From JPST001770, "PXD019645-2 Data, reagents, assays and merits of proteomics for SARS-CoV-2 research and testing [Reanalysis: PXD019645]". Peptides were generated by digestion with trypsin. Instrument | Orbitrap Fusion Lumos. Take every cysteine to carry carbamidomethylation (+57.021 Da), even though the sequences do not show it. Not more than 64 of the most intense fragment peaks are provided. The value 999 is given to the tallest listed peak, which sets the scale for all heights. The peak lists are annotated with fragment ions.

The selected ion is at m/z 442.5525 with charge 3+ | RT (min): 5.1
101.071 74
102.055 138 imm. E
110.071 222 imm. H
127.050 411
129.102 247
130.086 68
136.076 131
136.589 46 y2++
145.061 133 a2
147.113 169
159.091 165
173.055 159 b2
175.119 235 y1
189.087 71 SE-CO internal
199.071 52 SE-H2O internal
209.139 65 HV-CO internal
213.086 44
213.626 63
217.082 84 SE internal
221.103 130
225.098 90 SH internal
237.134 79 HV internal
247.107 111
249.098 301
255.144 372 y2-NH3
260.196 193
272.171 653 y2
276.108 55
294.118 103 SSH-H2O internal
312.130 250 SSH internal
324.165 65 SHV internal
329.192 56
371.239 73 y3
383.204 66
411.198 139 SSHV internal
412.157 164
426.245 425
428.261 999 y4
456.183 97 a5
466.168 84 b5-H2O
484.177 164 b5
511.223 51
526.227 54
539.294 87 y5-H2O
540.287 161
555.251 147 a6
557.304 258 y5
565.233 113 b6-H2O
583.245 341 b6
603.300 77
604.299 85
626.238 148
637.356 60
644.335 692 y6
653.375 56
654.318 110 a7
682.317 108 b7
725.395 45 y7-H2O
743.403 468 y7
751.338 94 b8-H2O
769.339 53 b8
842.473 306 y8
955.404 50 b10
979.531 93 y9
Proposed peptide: GDSSHVVSEGVPR
Confidence: very high, 99%
PTMs: none; Chemical formula: C54H88N18O21; Calculated monoisotopic mass: 1324.6371 Da; Error: -1.1 ppm; Matched intensity: 67%; Backbone bonds with an ion: 10 of 12; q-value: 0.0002; Measured neutral mass: 1324.636 Da; Residues whose order the peaks leave open: G1-D2